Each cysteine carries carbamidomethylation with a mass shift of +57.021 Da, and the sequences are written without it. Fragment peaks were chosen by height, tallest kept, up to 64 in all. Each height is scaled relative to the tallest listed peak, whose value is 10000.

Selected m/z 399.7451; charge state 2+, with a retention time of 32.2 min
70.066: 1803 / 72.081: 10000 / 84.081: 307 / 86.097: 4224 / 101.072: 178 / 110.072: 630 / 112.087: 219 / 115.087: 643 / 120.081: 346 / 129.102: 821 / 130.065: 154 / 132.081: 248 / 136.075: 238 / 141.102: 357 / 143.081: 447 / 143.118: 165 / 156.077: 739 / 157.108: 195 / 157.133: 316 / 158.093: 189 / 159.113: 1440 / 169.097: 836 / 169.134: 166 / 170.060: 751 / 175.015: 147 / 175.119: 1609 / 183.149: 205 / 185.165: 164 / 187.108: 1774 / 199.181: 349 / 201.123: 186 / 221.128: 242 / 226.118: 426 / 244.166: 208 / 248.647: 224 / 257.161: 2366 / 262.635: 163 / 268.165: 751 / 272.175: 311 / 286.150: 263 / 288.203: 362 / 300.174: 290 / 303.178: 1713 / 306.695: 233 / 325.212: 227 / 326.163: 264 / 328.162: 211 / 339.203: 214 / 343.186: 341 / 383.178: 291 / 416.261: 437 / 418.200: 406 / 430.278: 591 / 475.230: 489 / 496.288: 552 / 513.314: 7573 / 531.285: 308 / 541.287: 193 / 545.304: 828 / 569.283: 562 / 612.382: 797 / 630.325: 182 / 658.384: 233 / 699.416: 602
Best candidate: VSVPQLR (99%)
Modifications: none | Chemical formula: C35H63N11O10 | Calculated mass: 797.4759 Da | Mass error: -0.4 ppm | Protein match: Uncharacterized protein (FRAAL4239, Q0RHZ2) | Location: 166-172 | Protein's organism: Frankia alni
Labelled peaks:
m/z 175.119: y1
m/z 288.203: y2
m/z 416.261: y3
m/z 513.314: y4
m/z 257.161: y4²⁺
m/z 612.382: y5
m/z 306.695: y5²⁺
m/z 699.416: y6
m/z 187.108: b2
m/z 157.108: y1-H2O
m/z 158.093: y1-NH3
m/z 496.288: y4-NH3
m/z 248.647: y4-NH3²⁺
m/z 169.097: b2-H2O
m/z 268.165: b3-H2O
m/z 159.113: a2
m/z 226.118: internal PQ
m/z 339.203: internal PQL
m/z 70.066: imm P
m/z 72.081: imm V
m/z 86.097: imm L/I
m/z 101.072: imm Q
m/z 112.087: imm R-NH3

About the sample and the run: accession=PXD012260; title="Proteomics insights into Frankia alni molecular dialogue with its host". The biological material was derived from Frankia alni ACN14a. Sample conditions: strain: ACN14a. The digestion used trypsin. Recorded on Q Exactive.